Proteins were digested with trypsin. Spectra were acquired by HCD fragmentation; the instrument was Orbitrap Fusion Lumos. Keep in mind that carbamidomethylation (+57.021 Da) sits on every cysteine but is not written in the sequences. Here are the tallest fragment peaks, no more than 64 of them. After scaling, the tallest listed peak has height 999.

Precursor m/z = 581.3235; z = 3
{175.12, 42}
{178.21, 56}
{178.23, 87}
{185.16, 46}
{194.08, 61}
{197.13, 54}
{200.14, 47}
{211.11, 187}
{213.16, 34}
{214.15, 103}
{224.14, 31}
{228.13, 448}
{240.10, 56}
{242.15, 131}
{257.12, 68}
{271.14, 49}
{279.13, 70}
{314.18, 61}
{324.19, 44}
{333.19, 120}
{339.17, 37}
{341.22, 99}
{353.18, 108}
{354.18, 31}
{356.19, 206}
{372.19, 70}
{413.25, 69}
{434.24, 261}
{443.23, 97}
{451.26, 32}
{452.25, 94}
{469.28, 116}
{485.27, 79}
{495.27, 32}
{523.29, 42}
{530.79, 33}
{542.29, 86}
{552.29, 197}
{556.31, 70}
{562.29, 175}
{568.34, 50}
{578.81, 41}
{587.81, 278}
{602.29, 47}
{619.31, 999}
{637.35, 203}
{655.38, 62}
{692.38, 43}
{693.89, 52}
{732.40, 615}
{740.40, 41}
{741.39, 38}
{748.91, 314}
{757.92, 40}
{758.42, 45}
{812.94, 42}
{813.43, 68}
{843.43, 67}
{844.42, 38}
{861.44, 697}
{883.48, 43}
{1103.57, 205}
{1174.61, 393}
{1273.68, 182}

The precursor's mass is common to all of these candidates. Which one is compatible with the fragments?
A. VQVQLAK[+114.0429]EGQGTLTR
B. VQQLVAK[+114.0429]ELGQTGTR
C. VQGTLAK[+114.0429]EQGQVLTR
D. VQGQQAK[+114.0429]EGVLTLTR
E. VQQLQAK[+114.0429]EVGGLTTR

Choice B, VQQLVAK[+114.0429]ELGQTGTR. A count of matched b and y ions gives 10 for A, 19 for B, 3 for C, 3 for D and 8 for E.

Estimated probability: 0.99
Fragment annotation: [(175.12, "y1"), (333.19, "y3"), (434.24, "y4"), (562.29, "y5"), (619.31, "y6"), (732.40, "y7"), (861.44, "y8"), (1103.57, "y9"), (552.29, "y9^2+"), (1174.61, "y10"), (587.81, "y10^2+"), (1273.68, "y11"), (637.35, "y11^2+"), (693.89, "y12^2+"), (757.92, "y13^2+"), (228.13, "b2"), (356.19, "b3"), (469.28, "b4"), (568.34, "b5"), (602.29, "y6-NH3"), (843.43, "y8-H2O"), (844.42, "y8-NH3"), (578.81, "y10-H2O^2+"), (748.91, "y13-H2O^2+"), (812.94, "y14-H2O^2+"), (813.43, "y14-NH3^2+"), (211.11, "b2-NH3"), (339.17, "b3-NH3"), (451.26, "b4-H2O"), (452.25, "b4-NH3"), (200.14, "a2"), (185.16, "LV-CO internal"), (213.16, "LV internal"), (214.15, "QL-CO internal"), (242.15, "QL internal"), (257.12, "QQ internal"), (314.18, "AK[+114.0429] internal"), (341.22, "QLV internal"), (372.19, "K[+114.0429]E internal"), (413.25, "VAK[+114.0429] internal"), (443.23, "AK[+114.0429]E internal"), (485.27, "K[+114.0429]EL internal"), (542.29, "VAK[+114.0429]E internal"), (556.31, "AK[+114.0429]EL internal"), (758.42, "y13^2+ iso1")]